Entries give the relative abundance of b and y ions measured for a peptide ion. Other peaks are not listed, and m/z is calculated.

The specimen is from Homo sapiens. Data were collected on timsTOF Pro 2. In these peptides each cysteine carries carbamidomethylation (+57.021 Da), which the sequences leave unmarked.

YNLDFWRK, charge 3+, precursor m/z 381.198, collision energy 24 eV
318.684 49 y4^2+
376.198 100 y5^2+
489.293 62 y3
489.761 84 y7^2+
636.362 59 y4
751.389 89 y5
864.473 66 y6

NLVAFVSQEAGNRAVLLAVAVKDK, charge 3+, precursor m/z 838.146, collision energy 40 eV
228.134 63 b2
327.203 52 b3
330.208 61 y6^2+
390.235 50 y3
398.240 34 b4
489.303 52 y4
545.308 25 b5
560.340 19 y5
644.377 40 b6
659.409 53 y6
727.446 49 y14^2+
729.378 41 b14^2+
730.446 30 y7
762.965 60 y15^2+
778.913 59 b15^2+
827.486 61 y16^2+
843.530 32 y8
891.515 56 y17^2+
935.031 74 y18^2+
956.614 36 y9
984.565 43 y19^2+
988.510 45 b9
1012.568 23 b20^2+
1058.100 70 y20^2+
1093.618 59 y21^2+
1143.152 100 y22^2+
1230.611 33 b12

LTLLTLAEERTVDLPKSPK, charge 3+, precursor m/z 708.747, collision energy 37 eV
215.139 49 b2
244.166 31 y2
328.223 54 b3
331.198 53 y3
392.732 47 y7^2+
441.307 18 b4
459.293 22 y4
542.355 24 b5
556.345 37 y5
570.835 61 b10^2+
635.362 40 y11^2+
655.439 43 b6
669.429 32 y6
699.883 43 y12^2+
735.402 53 y13^2+
784.456 15 y7
791.944 50 y14^2+
833.475 18 b15^2+
842.467 100 y15^2+
899.009 42 y16^2+
955.552 49 y17^2+
984.572 10 y9
1006.075 51 y18^2+
1140.674 20 y10
1241.710 13 b11

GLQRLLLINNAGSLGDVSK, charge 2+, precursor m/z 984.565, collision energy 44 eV
333.213 93 y3
568.357 64 b5
681.441 26 b6
762.399 100 y8
907.609 62 b8
1174.606 71 y12
1263.753 21 b12
1350.785 32 b13
1635.918 51 b16

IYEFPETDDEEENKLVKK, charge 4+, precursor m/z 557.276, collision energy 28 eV
275.208 51 y2
277.155 35 b2
406.197 98 b3
429.774 29 y7^2+
487.360 43 y4
494.295 52 y8^2+
553.266 24 b4
558.817 16 y9^2+
616.330 66 y10^2+
650.318 42 b5
673.844 82 y11^2+
724.367 59 y12^2+
729.498 28 y6
779.361 12 b6
788.889 100 y13^2+
837.415 53 y14^2+
858.541 18 y7
975.471 29 y16^2+
987.583 30 y8
1110.463 17 b9

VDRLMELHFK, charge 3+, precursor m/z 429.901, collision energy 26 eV
294.181 58 y2
371.204 27 b3
372.689 49 b6^2+
431.240 34 y3
484.288 25 b4
497.761 24 b8^2+
537.300 36 y8^2+
544.324 50 y4
571.295 34 b9^2+
594.813 75 y9^2+
615.328 36 b5
673.367 36 y5
744.371 100 b6
804.407 35 y6
857.455 33 b7
917.491 24 y7

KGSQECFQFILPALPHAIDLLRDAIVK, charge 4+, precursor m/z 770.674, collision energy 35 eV
345.647 31 b6^2+
401.214 16 b4
419.182 29 b7^2+
430.302 16 y4
483.211 20 b8^2+
530.257 26 b5
556.745 70 b9^2+
613.287 30 b10^2+
669.829 24 b11^2+
682.406 15 y12^2+
690.288 35 b6
718.356 24 b12^2+
730.933 27 y13^2+
787.475 30 y14^2+
810.416 41 b14^2+
822.993 24 y15^2+
837.356 37 b7
871.520 100 y16^2+
927.599 12 y8
928.062 26 y17^2+
965.415 24 b8
984.604 37 y18^2+
1042.625 17 y9
1058.138 16 y19^2+
1112.483 36 b9
1155.710 19 y10
1225.567 23 b10
1226.747 20 y11
1338.651 18 b11
1460.858 8 y13

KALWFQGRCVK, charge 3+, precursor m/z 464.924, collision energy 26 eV
447.734 38 y7^2+
499.303 12 b4
540.774 49 y8^2+
574.295 23 b9^2+
597.316 91 y9^2+
619.334 16 y5
623.829 47 b10^2+
632.835 100 y10^2+
646.371 35 b5
747.393 14 y6
894.461 43 y7
1080.541 10 y8
1147.583 17 b9

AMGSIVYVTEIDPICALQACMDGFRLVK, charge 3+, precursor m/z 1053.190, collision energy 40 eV
246.181 4 y2
347.138 59 b4
460.222 26 b5
559.291 23 b6
598.799 60 y10^2+
719.456 23 y6
722.354 38 b7
821.423 16 b8
834.905 37 y14^2+
922.470 33 b9
939.973 43 y16^2+
997.486 28 y17^2+
1051.513 100 b10
1054.028 37 y18^2+
1118.550 43 y19^2+
1164.597 19 b11
1169.074 33 y20^2+
1218.608 17 y21^2+
1279.624 28 b12
1300.140 24 y22^2+
1349.674 49 y23^2+
1478.242 43 y26^2+

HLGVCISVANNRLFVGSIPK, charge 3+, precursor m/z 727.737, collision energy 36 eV
244.166 97 y2
251.150 99 b2
251.155 96 y5^2+
357.250 7 y3
407.240 38 b4
433.731 100 b8^2+
567.271 81 b5
680.355 23 b6
717.885 41 b13^2+
751.428 59 y14^2+
767.387 45 b7
791.420 65 b14^2+
840.954 64 b15^2+
860.524 66 y8
866.455 34 b8
869.464 53 b16^2+
887.985 75 y16^2+
912.981 58 b17^2+
966.030 25 y18^2+
969.523 75 b18^2+
1022.572 30 y19^2+
1244.711 36 y11
1414.817 47 y13

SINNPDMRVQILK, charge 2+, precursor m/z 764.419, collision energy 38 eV
260.197 79 y2
315.166 82 b3
429.209 70 b4
501.340 77 y4
641.289 36 b6
756.509 51 y6
887.549 44 y7
928.431 40 b8
1002.576 45 y8
1027.499 19 b9
1099.629 61 y9
1155.557 37 b10
1213.672 38 y10
1268.642 100 b11
1327.715 44 y11
1381.726 26 b12

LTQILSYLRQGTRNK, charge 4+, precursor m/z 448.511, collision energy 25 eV
486.789 60 y8^2+
568.320 78 y9^2+
611.836 40 y10^2+
668.378 37 y11^2+
703.385 88 y6
724.920 100 y12^2+
859.486 21 y7

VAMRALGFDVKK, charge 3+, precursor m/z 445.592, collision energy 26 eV
275.208 22 y2
374.276 25 y3
489.303 21 y4
517.311 25 y9^2+
529.292 27 b5
582.832 28 y10^2+
618.350 100 y11^2+
636.372 21 y5
642.376 20 b6
693.393 59 y6
699.397 12 b7
806.477 19 y7
877.514 18 y8
961.492 19 b9
1060.561 13 b10